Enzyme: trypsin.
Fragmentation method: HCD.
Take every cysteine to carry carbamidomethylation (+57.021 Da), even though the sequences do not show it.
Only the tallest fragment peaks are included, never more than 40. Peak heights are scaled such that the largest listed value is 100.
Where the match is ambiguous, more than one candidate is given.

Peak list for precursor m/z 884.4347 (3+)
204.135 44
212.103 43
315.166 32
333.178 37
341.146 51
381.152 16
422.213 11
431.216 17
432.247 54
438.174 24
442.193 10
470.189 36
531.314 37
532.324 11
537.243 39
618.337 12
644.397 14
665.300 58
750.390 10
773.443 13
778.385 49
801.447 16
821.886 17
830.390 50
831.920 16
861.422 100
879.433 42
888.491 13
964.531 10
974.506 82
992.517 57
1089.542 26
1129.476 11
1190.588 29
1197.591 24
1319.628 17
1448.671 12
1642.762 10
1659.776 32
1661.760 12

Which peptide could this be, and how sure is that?
- DQHGVQITIPNEETNSDEIVVEGK: 0.99

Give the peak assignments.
{"204.135": "y(2)", "212.103": "internal-PN", "315.166": "y(3)-H2O", "333.178": "y(3)", "341.146": "internal-PNE", "381.152": "b(3)", "422.213": "internal-QHGV", "431.216": "b(8)-H2O²⁺", "432.247": "y(4)", "438.174": "b(4)", "470.189": "internal-PNEE", "531.314": "y(5)", "537.243": "b(5)", "644.397": "y(6)", "665.300": "b(6)", "750.390": "a(7)", "773.443": "y(7)", "778.385": "b(7)", "830.390": "y(15)²⁺", "861.422": "b(8)-H2O", "879.433": "b(8)", "974.506": "b(9)-H2O", "992.517": "b(9)", "1089.542": "y(10)", "1190.588": "y(11)", "1319.628": "y(12)", "1448.671": "y(13)", "1642.762": "y(15)-NH3", "1659.776": "y(15)"}

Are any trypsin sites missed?
There are none.

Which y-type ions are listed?
y2, y3, y4, y5, y6, y7, y10, y11, y12, y13 and y15.